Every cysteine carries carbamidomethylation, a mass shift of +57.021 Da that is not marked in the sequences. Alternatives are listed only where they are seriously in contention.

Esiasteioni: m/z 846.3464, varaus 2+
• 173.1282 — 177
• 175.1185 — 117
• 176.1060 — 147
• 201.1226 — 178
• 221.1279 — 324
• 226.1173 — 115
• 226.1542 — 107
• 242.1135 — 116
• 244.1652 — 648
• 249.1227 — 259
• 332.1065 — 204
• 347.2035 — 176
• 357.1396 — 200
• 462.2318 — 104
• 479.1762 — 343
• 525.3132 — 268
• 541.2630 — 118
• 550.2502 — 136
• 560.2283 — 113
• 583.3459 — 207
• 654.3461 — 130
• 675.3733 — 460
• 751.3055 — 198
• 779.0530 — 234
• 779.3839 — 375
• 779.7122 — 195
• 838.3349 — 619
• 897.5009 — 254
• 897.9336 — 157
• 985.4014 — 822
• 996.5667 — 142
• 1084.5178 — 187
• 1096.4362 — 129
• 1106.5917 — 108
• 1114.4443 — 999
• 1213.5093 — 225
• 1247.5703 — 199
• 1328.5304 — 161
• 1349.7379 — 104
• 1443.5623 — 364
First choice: FTDDVEFSCEDATR
Posterior probability: 99%
Mods: only the fixed ones | Molecular formula: C70H102N18O29S | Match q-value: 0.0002 | Protein: 2-isopropylmalate synthase (leuA, O67862) | Organism: Aquifex aeolicus
Fragment annotation:
• 173.1282 — 177 unknown
• 175.1185 — 117 y1
• 176.1060 — 147 unknown
• 201.1226 — 178 unknown
• 221.1279 — 324 a2
• 226.1173 — 115 unknown
• 226.1542 — 107 unknown
• 242.1135 — 116 unknown
• 244.1652 — 648 unknown
• 249.1227 — 259 b2
• 332.1065 — 204 internal TDD
• 347.2035 — 176 y3
• 357.1396 — 200 unknown
• 462.2318 — 104 y4
• 479.1762 — 343 b4
• 525.3132 — 268 unknown
• 541.2630 — 118 unknown
• 550.2502 — 136 unknown
• 560.2283 — 113 b5-H2O
• 583.3459 — 207 unknown
• 654.3461 — 130 unknown
• 675.3733 — 460 unknown
• 751.3055 — 198 y6
• 779.0530 — 234 unknown
• 779.3839 — 375 unknown
• 779.7122 — 195 unknown
• 838.3349 — 619 y7
• 897.5009 — 254 unknown
• 897.9336 — 157 unknown
• 985.4014 — 822 y8
• 996.5667 — 142 unknown
• 1084.5178 — 187 unknown
• 1096.4362 — 129 y9-H2O
• 1106.5917 — 108 unknown
• 1114.4443 — 999 y9
• 1213.5093 — 225 y10
• 1247.5703 — 199 unknown
• 1328.5304 — 161 y11
• 1349.7379 — 104 unknown
• 1443.5623 — 364 y12

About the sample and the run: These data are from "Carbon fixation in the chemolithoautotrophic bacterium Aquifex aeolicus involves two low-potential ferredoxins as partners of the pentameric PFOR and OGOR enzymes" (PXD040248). Sample source (organism): Aquifex aeolicus. The sample: strain: VF5; material: cells; medium: SME mineral medium with thiosulfate under H2/CO2; time: late exponential phase; extract: total protein extract (5% SDS), S-Trap digestion. The proteins had been digested by trypsin. Instrument = Q Exactive; fragmentation = HCD.